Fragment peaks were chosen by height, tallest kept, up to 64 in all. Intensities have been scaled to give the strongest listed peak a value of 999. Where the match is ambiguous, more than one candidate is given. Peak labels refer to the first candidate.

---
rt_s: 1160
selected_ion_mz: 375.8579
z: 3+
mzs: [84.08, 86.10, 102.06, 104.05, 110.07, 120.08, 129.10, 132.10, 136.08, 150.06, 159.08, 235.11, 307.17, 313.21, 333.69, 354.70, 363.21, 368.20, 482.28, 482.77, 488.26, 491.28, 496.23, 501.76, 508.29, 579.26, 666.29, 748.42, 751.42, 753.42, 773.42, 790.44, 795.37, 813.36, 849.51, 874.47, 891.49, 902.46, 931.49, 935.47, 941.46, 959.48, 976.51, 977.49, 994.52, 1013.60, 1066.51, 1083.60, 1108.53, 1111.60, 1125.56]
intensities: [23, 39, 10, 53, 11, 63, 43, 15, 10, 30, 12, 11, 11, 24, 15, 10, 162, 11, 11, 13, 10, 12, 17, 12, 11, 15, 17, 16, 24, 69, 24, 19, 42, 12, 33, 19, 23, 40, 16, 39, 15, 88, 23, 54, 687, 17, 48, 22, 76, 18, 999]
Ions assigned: 1125.56 (p) | 959.48 (b8-NH3) | 120.08 (immonium F) | 104.05 (immonium M) | 902.46 (b7-NH3) | 150.06 (y1) | 313.21 (b2) | 773.42 (b6-NH3) | 976.51 (b8) | 790.44 (b6) | 666.29 (y6) | 579.26 (y5) | 813.36 (y7) | 102.06 (immonium E)
Plausible peptides:
1) RRFSSREGM: 90%
PTMs: none
Formula: C45H76N18O14S
Monoisotopic mass: 1124.5509 Da
Mass error: +0.9 ppm
Explained intensity: 46%
Cleavages seen: 5 of 8
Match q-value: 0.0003
Protein match: DDB1- and CUL4-associated factor 11 (DCAF11, Q8TEB1)
Protein positions: 385-393
Species: Homo sapiens
Observed mass: 1124.552 Da
Stretches of unproven order: S5-R6, E7-G8

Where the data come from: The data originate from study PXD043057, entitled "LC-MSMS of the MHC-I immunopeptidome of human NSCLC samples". Source species: Homo sapiens. Sample details: material: lung tumor tissue; clinical group: non-small cell lung carcinoma; extract: MHC class I immunoprecipitation (W6/32), eluted peptides. These peptides were analyzed without prior protease digestion. MS instrument: orbitrap.